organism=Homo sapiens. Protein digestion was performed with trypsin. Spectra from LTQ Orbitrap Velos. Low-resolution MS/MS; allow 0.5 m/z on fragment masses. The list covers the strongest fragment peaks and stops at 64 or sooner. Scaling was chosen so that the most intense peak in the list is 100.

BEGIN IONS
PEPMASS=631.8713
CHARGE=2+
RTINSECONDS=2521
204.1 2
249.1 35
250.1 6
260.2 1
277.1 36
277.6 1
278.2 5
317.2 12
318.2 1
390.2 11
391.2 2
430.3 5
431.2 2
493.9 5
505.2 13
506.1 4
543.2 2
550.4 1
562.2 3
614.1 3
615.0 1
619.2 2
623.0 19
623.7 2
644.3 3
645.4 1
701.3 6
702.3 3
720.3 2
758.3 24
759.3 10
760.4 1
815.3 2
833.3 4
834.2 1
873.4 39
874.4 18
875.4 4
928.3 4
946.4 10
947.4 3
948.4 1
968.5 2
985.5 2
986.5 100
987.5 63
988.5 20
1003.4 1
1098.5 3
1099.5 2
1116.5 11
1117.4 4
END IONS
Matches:
#1 NVTEVTLFVLK, probability 75%
Neutral mass: 1261.728 Da
Assignments: y2 = 260.2 | b5 = 543.2 | p-H2O 2+ = 623.0 | b6 = 644.3 | b6 iso1 = 645.4 | b9-NH3 = 986.5 | b9-NH3 iso1 = 987.5 | b10-H2O = 1098.5 | b10 = 1116.5 | b10 iso1 = 1117.4